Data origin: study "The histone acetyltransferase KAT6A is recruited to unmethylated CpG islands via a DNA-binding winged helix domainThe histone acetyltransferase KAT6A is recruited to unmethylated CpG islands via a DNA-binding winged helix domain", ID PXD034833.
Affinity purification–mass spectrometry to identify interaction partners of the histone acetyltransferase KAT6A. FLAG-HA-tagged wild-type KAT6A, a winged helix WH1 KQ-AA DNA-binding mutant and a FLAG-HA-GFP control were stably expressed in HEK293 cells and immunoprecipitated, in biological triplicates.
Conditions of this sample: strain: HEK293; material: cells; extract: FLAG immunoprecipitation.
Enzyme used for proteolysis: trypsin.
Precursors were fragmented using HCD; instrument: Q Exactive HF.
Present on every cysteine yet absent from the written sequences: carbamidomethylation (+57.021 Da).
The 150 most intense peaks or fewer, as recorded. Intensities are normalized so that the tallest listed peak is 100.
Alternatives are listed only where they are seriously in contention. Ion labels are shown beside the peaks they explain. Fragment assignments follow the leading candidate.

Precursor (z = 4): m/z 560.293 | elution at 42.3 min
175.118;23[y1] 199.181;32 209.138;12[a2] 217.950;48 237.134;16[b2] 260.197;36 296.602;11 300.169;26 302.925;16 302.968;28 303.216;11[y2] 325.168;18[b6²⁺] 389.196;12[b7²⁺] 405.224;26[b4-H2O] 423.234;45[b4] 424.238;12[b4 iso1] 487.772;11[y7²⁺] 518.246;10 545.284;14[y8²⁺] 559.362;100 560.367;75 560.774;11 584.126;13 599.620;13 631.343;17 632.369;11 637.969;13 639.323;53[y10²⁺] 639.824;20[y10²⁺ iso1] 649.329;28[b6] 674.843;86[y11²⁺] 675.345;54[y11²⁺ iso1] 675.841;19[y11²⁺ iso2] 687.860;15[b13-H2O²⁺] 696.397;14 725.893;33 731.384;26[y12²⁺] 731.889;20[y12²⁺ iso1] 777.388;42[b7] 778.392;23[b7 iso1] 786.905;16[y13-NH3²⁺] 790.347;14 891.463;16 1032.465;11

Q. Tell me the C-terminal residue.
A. Arginine, i.e. R.

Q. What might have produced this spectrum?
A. {"HVVSPEQIATSDKMQHFKR": "99%"}